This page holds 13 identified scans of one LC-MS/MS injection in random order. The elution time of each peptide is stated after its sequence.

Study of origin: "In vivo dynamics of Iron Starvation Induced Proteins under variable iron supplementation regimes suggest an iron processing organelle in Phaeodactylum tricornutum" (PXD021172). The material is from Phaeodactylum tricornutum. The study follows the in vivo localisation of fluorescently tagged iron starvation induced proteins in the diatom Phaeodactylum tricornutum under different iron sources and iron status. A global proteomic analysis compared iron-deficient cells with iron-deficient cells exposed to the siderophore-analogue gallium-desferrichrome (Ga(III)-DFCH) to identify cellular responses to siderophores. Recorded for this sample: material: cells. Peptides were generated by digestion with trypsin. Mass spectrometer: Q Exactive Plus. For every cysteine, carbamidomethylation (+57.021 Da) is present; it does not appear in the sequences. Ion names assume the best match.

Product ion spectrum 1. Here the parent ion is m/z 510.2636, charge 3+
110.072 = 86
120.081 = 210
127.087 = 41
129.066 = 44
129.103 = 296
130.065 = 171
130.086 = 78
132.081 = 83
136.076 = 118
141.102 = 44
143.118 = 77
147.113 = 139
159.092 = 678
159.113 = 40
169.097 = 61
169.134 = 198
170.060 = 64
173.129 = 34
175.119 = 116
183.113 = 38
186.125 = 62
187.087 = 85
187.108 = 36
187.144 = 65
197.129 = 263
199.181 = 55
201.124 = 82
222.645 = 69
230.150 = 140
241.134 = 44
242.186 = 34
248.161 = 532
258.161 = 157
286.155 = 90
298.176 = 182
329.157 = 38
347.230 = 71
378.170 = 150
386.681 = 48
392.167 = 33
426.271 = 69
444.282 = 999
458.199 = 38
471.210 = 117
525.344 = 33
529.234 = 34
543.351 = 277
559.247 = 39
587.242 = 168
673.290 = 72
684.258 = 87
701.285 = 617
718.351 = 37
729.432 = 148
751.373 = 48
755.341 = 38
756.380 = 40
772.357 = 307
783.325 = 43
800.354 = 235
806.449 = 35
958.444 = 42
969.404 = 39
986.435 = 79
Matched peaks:
| m/z | ion |
|---|---|
| 147.113 | y1 |
| 248.161 | y2 |
| 347.230 | y3 |
| 444.282 | y4 |
| 222.645 | y4²⁺ |
| 543.351 | y5 |
| 729.432 | y6 |
| 329.157 | b3 |
| 458.199 | b4 |
| 587.242 | b5 |
| 701.285 | b6 |
| 800.354 | b7 |
| 986.435 | b8 |
| 129.103 | y1-H2O |
| 130.086 | y1-NH3 |
| 230.150 | y2-H2O |
| 426.271 | y4-H2O |
| 525.344 | y5-H2O |
| 684.258 | b6-NH3 |
| 783.325 | b7-NH3 |
| 392.167 | b7-NH3²⁺ |
| 969.404 | b8-NH3 |
| 559.247 | a5 |
| 673.290 | a6 |
| 772.357 | a7 |
| 958.444 | a8 |
| 169.134 | int(VP-CO) |
| 173.129 | int(VT-CO) |
| 183.113 | int(VT-H2O) |
| 197.129 | int(VP) |
| 201.124 | int(VT) |
| 258.161 | int(VW-CO) |
| 286.155 | int(VW) |
| 298.176 | int(PVT) |
| 529.234 | int(REEN) |
| 159.092 | immonium W |
Hits: {"GDREENVWVPVTK": "high"}
tR = 33.8 min

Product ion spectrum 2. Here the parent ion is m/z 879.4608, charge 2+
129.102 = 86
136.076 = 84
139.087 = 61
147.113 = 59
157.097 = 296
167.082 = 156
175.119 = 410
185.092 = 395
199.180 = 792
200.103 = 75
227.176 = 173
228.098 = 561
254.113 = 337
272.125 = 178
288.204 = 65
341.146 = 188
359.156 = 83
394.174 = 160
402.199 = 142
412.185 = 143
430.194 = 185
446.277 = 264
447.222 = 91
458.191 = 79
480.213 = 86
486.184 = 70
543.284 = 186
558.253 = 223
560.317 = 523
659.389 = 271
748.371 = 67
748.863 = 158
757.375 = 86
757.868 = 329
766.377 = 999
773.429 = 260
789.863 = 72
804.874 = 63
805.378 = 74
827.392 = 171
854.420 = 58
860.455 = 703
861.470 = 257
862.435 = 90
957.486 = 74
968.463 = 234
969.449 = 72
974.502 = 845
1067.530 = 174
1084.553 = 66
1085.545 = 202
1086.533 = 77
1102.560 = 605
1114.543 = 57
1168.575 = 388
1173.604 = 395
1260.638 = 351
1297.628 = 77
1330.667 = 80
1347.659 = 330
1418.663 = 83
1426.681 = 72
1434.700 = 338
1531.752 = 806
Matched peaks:
| m/z | ion |
|---|---|
| 175.119 | y1 |
| 288.204 | y2 |
| 446.277 | y4 |
| 560.317 | y5 |
| 659.389 | y6 |
| 773.429 | y7 |
| 860.455 | y8 |
| 974.502 | y9 |
| 1102.560 | y10 |
| 1173.604 | y11 |
| 1260.638 | y12 |
| 1347.659 | y13 |
| 1434.700 | y14 |
| 1531.752 | y15 |
| 766.377 | y15²⁺ |
| 227.176 | b2 |
| 543.284 | y5-NH3 |
| 957.486 | y9-NH3 |
| 1084.553 | y10-H2O |
| 1085.545 | y10-NH3 |
| 757.375 | y15-H2O²⁺ |
| 757.868 | y15-NH3²⁺ |
| 968.463 | b10-NH3 |
| 199.180 | a2 |
| 157.097 | int(PS-CO) |
| 167.082 | int(PS-H2O) |
| 185.092 | int(PS) |
| 200.103 | int(AQ) |
| 254.113 | int(PSS-H2O) |
| 272.125 | int(PSS) |
| 359.156 | int(PSSS) |
| 430.194 | int(PSSSA) |
| 558.253 | int(PSSSAQ) |
Hits: {"LIPSSSAQNSNVNGTLR": "high"}
tR = 29.3 min

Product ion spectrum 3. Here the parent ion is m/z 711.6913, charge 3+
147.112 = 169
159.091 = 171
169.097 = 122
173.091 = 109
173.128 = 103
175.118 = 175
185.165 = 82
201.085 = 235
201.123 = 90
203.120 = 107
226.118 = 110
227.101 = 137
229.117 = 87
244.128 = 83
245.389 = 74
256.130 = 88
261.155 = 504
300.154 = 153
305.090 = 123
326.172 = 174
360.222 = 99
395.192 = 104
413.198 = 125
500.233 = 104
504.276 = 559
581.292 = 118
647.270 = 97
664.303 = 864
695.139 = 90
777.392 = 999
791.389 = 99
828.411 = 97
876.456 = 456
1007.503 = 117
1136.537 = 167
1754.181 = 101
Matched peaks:
| m/z | ion |
|---|---|
| 147.112 | y1 |
| 261.155 | y2 |
| 360.222 | y3 |
| 504.276 | y5 |
| 664.303 | y6 |
| 777.392 | y7 |
| 876.456 | y8 |
| 1007.503 | y9 |
| 1136.537 | y10 |
| 500.233 | b5 |
| 244.128 | y2-NH3 |
| 647.270 | y6-NH3 |
| 169.097 | b2-H2O |
| 256.130 | b3-H2O |
| 581.292 | b6-H2O |
| 173.091 | int(AE-CO) |
| 201.085 | int(AE) |
| 201.123 | int(EV-CO) |
| 227.101 | int(PE) |
| 229.117 | int(EV) |
| 300.154 | int(EVA) |
| 305.090 | int(CGS) |
| 326.172 | int(PEV) |
| 413.198 | int(SPEV) |
Hits: {"VSSPEVVEVAEMVLCGSVNK": "high"}
tR = 83.9 min

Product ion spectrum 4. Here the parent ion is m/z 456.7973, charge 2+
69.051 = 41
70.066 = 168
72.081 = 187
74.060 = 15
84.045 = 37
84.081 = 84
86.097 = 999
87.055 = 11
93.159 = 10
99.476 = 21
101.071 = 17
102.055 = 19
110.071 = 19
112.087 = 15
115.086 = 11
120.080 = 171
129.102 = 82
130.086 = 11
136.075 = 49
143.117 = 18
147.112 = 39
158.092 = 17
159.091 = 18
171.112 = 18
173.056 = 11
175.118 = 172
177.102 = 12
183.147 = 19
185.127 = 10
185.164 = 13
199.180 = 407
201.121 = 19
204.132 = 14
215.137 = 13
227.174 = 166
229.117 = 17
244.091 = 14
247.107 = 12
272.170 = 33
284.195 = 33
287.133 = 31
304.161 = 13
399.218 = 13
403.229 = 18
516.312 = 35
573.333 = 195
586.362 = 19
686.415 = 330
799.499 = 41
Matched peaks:
| m/z | ion |
|---|---|
| 175.118 | y1 |
| 304.161 | y2 |
| 403.229 | y3 |
| 516.312 | y4 |
| 573.333 | y5 |
| 686.415 | y6 |
| 799.499 | y7 |
| 227.174 | b2 |
| 158.092 | y1-NH3 |
| 287.133 | y2-NH3 |
| 199.180 | a2 |
| 143.117 | int(LG-CO) |
| 171.112 | int(LG) |
| 201.121 | int(VE-CO) |
| 229.117 | int(VE) |
| 284.195 | int(LLG) |
| 72.081 | immonium V |
| 84.045 | immonium E-H2O |
| 86.097 | immonium L/I |
| 102.055 | immonium E |
| 112.087 | immonium R-NH3 |
Hits: {"LLLGLVER": "high"}
tR = 53.1 min

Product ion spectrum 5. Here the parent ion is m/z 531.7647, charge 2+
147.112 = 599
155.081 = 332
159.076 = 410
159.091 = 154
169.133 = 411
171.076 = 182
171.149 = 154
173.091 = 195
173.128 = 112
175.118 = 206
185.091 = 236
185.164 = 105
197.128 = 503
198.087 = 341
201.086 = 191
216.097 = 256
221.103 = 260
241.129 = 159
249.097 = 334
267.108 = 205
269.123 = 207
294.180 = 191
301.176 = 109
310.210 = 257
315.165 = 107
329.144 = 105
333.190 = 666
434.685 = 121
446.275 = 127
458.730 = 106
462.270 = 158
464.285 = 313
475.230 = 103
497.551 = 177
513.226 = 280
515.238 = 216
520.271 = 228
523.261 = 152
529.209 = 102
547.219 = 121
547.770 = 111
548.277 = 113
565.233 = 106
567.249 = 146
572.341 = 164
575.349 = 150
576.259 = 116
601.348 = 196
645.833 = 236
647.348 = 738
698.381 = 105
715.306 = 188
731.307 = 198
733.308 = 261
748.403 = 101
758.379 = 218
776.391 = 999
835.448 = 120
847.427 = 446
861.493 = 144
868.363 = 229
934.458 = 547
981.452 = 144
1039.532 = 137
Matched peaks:
| m/z | ion |
|---|---|
| 147.112 | y1 |
| 333.190 | y2 |
| 446.275 | y3 |
| 647.348 | y5 |
| 776.391 | y6 |
| 847.427 | y7 |
| 934.458 | y8 |
| 216.097 | b3 |
| 758.379 | y6-H2O |
| 458.730 | y8-H2O²⁺ |
| 198.087 | b3-H2O |
| 269.123 | b4-H2O |
| 315.165 | int(SNI) |
| 159.091 | immonium W |
Hits: {"GASAESNIWK": "high"}
tR = 26.8 min

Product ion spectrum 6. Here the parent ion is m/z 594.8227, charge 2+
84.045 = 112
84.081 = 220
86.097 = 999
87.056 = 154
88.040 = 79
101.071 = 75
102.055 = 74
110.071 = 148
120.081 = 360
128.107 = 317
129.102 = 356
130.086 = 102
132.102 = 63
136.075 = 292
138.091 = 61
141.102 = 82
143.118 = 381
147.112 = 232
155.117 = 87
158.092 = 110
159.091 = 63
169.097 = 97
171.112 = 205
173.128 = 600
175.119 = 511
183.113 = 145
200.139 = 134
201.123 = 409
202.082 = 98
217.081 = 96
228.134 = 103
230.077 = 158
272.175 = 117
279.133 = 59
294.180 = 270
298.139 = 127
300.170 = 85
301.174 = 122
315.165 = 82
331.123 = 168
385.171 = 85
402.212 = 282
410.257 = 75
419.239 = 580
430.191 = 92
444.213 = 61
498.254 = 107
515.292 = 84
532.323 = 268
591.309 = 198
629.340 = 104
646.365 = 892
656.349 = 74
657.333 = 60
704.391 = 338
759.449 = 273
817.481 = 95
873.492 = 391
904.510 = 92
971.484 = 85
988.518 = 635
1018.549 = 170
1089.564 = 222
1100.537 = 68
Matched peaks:
| m/z | ion |
|---|---|
| 175.119 | y1 |
| 419.239 | y3 |
| 532.323 | y4 |
| 646.365 | y5 |
| 759.449 | y6 |
| 873.492 | y7 |
| 988.518 | y8 |
| 1089.564 | y9 |
| 201.123 | b2 |
| 430.191 | b4 |
| 158.092 | y1-NH3 |
| 402.212 | y3-NH3 |
| 515.292 | y4-NH3 |
| 629.340 | y5-NH3 |
| 971.484 | y8-NH3 |
| 183.113 | b2-H2O |
| 298.139 | b3-H2O |
| 173.128 | a2 |
| 200.139 | int(NI-CO) |
| 202.082 | int(DN-CO) |
| 217.081 | int(TD) |
| 228.134 | int(NI) |
| 230.077 | int(DN) |
| 331.123 | int(TDN) |
| 86.097 | immonium L/I |
| 87.056 | immonium N |
| 88.040 | immonium D |
| 120.081 | immonium F |
Hits: {"VTDNINLPFR": "high"}
tR = 49.6 min

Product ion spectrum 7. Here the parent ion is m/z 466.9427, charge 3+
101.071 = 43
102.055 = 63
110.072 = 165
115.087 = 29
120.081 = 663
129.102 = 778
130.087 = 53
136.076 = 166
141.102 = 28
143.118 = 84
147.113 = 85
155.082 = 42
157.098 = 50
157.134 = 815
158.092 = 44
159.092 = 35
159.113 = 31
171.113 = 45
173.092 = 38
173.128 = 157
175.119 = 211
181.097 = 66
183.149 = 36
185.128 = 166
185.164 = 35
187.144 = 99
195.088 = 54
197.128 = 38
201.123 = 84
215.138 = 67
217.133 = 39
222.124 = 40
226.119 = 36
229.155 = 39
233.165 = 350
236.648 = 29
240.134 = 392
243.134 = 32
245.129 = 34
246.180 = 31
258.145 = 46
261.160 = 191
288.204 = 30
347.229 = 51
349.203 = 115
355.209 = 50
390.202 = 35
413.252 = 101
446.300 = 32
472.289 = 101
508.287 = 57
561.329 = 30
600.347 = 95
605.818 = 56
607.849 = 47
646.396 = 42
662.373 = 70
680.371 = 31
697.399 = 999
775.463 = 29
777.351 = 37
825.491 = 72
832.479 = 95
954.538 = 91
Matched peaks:
| m/z | ion |
|---|---|
| 175.119 | y1 |
| 472.289 | y4 |
| 236.648 | y4²⁺ |
| 600.347 | y6 |
| 697.399 | y7 |
| 349.203 | y7²⁺ |
| 825.491 | y8 |
| 413.252 | y8²⁺ |
| 954.538 | y9 |
| 607.849 | y11²⁺ |
| 185.128 | b2 |
| 158.092 | y1-NH3 |
| 680.371 | y7-NH3 |
| 157.134 | a2 |
| 155.082 | int(PG) |
| 173.128 | int(TV-CO) |
| 201.123 | int(TV) |
| 215.138 | int(LE-CO) |
| 226.119 | int(PGA) |
| 233.165 | int(IF-CO) |
| 240.134 | int(EK-H2O) |
| 243.134 | int(LE) |
| 258.145 | int(EK) |
| 261.160 | int(IF) |
| 390.202 | int(FLE) |
| 102.055 | immonium E |
| 120.081 | immonium F |
Hits: {"AIFLEKPGAPTVR": "high"}
tR = 34.4 min

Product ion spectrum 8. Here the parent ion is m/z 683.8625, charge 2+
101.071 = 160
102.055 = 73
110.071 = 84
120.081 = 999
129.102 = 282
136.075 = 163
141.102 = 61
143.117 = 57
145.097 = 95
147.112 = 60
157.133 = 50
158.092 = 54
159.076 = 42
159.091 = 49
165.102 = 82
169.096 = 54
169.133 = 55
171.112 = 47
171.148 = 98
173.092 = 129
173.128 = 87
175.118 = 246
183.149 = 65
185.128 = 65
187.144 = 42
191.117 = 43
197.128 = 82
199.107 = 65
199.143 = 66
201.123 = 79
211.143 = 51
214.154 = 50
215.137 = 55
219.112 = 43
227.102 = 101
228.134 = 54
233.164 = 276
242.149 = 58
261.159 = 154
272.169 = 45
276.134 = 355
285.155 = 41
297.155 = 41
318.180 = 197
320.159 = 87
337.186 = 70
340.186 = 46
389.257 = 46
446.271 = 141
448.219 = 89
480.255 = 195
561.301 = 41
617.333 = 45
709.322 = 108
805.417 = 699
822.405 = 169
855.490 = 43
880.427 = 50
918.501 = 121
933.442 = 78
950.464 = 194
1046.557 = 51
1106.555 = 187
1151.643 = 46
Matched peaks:
| m/z | ion |
|---|---|
| 175.118 | y1 |
| 480.255 | y4 |
| 709.322 | y6 |
| 822.405 | y7 |
| 950.464 | y8 |
| 1106.555 | y10 |
| 261.159 | b2 |
| 318.180 | b3 |
| 158.092 | y1-NH3 |
| 933.442 | y8-NH3 |
| 233.164 | a2 |
| 285.155 | int(GVQ) |
| 101.071 | immonium Q |
| 120.081 | immonium F |
Hits: {"LFGVQLNDGFTR": "high"}
tR = 60.0 min

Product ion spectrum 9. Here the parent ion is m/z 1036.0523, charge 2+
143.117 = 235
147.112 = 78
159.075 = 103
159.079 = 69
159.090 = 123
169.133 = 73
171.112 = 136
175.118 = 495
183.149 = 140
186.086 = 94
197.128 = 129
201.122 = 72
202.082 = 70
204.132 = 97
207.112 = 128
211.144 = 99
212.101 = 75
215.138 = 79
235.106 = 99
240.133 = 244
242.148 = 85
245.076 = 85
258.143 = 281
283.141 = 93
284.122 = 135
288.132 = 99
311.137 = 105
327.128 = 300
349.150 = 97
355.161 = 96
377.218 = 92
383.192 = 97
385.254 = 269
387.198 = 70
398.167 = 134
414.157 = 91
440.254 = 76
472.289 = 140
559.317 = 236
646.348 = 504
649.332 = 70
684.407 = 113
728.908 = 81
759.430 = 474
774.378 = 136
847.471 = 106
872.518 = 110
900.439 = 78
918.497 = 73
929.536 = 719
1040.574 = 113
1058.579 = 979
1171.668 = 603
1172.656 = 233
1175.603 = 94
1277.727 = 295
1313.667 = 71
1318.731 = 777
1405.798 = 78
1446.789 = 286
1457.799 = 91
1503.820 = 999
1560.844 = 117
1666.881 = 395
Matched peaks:
| m/z | ion |
|---|---|
| 175.118 | y1 |
| 385.254 | y3 |
| 472.289 | y4 |
| 559.317 | y5 |
| 646.348 | y6 |
| 759.430 | y7 |
| 872.518 | y8 |
| 929.536 | y9 |
| 1058.579 | y10 |
| 1171.668 | y11 |
| 1318.731 | y12 |
| 1446.789 | y13 |
| 1503.820 | y14 |
| 1666.881 | y15 |
| 171.112 | b2 |
| 258.143 | b3 |
| 1040.574 | y10-H2O |
| 240.133 | b3-H2O |
| 387.198 | b4-H2O |
| 143.117 | a2 |
| 159.075 | int(AS) |
| 183.149 | int(PI-CO) |
| 186.086 | int(GQ) |
| 201.122 | int(LS) |
| 207.112 | int(SF-CO) |
| 211.144 | int(PI) |
| 235.106 | int(SF) |
| 283.141 | int(FY-CO) |
| 311.137 | int(FY) |
| 349.150 | int(YGQ) |
| 398.167 | int(SFY) |
Hits: {"VASFYGQFIEGLLSSSPIR": "fairly high"}
tR = 91.8 min

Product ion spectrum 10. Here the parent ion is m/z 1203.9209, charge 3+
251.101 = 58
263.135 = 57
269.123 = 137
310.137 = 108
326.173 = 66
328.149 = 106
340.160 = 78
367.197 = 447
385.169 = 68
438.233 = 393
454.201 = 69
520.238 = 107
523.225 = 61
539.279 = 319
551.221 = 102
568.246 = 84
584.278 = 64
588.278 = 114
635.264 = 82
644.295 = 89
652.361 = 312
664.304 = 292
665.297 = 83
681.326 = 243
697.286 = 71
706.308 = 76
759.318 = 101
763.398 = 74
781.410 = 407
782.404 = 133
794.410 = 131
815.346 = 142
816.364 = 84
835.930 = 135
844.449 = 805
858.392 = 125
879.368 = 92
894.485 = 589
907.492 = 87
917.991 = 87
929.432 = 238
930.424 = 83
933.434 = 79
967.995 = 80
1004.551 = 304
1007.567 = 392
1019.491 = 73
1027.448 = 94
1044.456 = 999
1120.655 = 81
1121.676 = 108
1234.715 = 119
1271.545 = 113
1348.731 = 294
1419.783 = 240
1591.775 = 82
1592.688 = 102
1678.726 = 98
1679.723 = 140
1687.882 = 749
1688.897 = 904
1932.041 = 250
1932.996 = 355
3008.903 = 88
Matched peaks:
| m/z | ion |
|---|---|
| 367.197 | y3 |
| 438.233 | y4 |
| 539.279 | y5 |
| 652.361 | y6 |
| 781.410 | y7 |
| 894.485 | y8 |
| 1007.567 | y9 |
| 1120.655 | y10 |
| 1234.715 | y11 |
| 1348.731 | y12 |
| 1419.783 | y13 |
| 1687.882 | y16 |
| 844.449 | y16²⁺ |
| 917.991 | y17²⁺ |
| 1932.041 | y18 |
| 644.295 | b7 |
| 759.318 | b8 |
| 858.392 | b9 |
| 929.432 | b10 |
| 1044.456 | b11 |
| 1678.726 | b17 |
| 763.398 | y7-H2O |
| 835.930 | y16-NH3²⁺ |
| 269.123 | b3-H2O |
| 1027.448 | b11-NH3 |
| 706.308 | b15-NH3²⁺ |
| 879.368 | b18-H2O²⁺ |
| 251.101 | int(YS) |
| 310.137 | int(PET-H2O) |
| 328.149 | int(PET) |
| 340.160 | int(PGNA) |
| 385.169 | int(PETG) |
| 454.201 | int(PGNAN) |
| 568.246 | int(PGNANN) |
| 584.278 | int(PFPGNA) |
| 635.264 | int(PETGYS) |
| 1679.723 | b17 isotope |
| 1688.897 | y16 isotope |
Hits: {"TQGDGKGDVADPETGYSPFPGNANNLIIELTAYGK": "high"}
tR = 76.7 min

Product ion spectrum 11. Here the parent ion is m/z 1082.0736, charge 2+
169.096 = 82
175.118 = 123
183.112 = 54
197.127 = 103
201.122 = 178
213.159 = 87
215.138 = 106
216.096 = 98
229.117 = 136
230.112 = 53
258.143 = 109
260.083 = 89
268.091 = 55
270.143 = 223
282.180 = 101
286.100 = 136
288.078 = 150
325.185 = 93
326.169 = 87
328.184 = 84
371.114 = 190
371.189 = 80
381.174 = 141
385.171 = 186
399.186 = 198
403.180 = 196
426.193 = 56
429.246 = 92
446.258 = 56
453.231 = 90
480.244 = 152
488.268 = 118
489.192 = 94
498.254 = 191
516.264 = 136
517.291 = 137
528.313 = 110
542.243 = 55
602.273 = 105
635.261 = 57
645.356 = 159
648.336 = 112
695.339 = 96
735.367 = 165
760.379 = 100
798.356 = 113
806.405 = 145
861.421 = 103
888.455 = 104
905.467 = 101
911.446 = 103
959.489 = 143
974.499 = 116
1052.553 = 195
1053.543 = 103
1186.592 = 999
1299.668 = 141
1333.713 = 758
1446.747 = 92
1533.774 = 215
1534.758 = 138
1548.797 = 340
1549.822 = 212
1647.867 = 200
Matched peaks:
| m/z | ion |
|---|---|
| 446.258 | y4 |
| 517.291 | y5 |
| 648.336 | y6 |
| 735.367 | y7 |
| 806.405 | y8 |
| 905.467 | y9 |
| 1333.713 | y13 |
| 1548.797 | y15 |
| 1647.867 | y16 |
| 229.117 | b2 |
| 516.264 | b5 |
| 258.143 | y2-H2O |
| 959.489 | y19-NH3²⁺ |
| 399.186 | b4-H2O |
| 498.254 | b5-H2O |
| 201.122 | a2 |
| 488.268 | a5 |
| 282.180 | int(PAI) |
| 371.189 | int(AAVE) |
| 403.180 | int(DSTV) |
| 429.246 | int(PAIF) |
| 528.313 | int(PAIFV) |
Hits: {"LDSTVVSQPAIFVASMAAVEK": "high"}
tR = 76.4 min

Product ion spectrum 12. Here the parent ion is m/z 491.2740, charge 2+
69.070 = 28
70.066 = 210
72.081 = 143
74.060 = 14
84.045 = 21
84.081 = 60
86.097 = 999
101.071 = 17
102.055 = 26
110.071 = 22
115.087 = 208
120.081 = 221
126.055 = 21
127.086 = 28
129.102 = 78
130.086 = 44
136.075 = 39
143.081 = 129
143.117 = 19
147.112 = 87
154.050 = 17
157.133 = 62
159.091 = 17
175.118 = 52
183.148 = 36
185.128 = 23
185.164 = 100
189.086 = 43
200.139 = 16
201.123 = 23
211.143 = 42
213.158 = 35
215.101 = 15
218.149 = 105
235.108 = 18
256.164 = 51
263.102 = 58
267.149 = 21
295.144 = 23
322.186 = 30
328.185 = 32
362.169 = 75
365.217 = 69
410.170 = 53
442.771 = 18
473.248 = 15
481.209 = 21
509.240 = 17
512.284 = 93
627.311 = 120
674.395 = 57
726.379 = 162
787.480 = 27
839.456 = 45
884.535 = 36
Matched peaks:
| m/z | ion |
|---|---|
| 147.112 | y1 |
| 218.149 | y2 |
| 365.217 | y3 |
| 512.284 | y4 |
| 627.311 | y5 |
| 726.379 | y6 |
| 839.456 | y7 |
| 143.081 | b2 |
| 256.164 | b3 |
| 129.102 | y1-H2O |
| 130.086 | y1-NH3 |
| 200.139 | y2-H2O |
| 201.123 | y2-NH3 |
| 115.087 | a2 |
| 157.133 | int(AI-CO) |
| 185.128 | int(AI) |
| 185.164 | int(IV-CO) |
| 213.158 | int(IV) |
| 215.101 | int(VD) |
| 235.108 | int(DF-CO) |
| 263.102 | int(DF) |
| 267.149 | int(FF-CO) |
| 295.144 | int(FF) |
| 328.185 | int(IVD) |
| 362.169 | int(VDF) |
| 410.170 | int(DFF) |
| 481.209 | int(DFFA) |
| 509.240 | int(VDFF) |
| 72.081 | immonium V |
| 84.081 | immonium K-NH3 |
| 86.097 | immonium L/I |
| 120.081 | immonium F |
Hits: {"AAIVDFFAK": "high"}
tR = 57.9 min

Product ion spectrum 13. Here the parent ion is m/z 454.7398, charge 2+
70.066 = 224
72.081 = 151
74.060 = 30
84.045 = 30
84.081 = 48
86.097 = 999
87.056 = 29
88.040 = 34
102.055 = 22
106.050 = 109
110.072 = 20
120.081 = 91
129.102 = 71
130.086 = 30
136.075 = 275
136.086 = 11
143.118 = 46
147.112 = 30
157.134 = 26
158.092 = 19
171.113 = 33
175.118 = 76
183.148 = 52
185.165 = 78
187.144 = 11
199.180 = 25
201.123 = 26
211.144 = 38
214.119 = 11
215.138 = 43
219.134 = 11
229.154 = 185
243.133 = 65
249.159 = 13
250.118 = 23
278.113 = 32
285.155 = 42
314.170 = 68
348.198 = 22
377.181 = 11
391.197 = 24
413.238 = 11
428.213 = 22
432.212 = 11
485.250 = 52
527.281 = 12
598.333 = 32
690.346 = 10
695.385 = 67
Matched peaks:
| m/z | ion |
|---|---|
| 106.050 | y1 |
| 219.134 | y2 |
| 243.133 | b2 |
| 314.170 | b3 |
| 413.238 | b4 |
| 527.281 | b5 |
| 690.346 | b6 |
| 88.040 | y1-H2O |
| 201.123 | y2-H2O |
| 215.138 | a2 |
| 143.118 | int(AV-CO) |
| 171.113 | int(AV) |
| 214.119 | int(VN) |
| 250.118 | int(NY-CO) |
| 278.113 | int(NY) |
| 285.155 | int(AVN) |
| 377.181 | int(VNY) |
| 391.197 | int(NYL) |
| 72.081 | immonium V |
| 84.045 | immonium E-H2O |
| 86.097 | immonium L/I |
| 87.056 | immonium N |
| 102.055 | immonium E |
| 136.075 | immonium Y |
Hits: {"LEAVNYLS": "high"}
tR = 50.9 min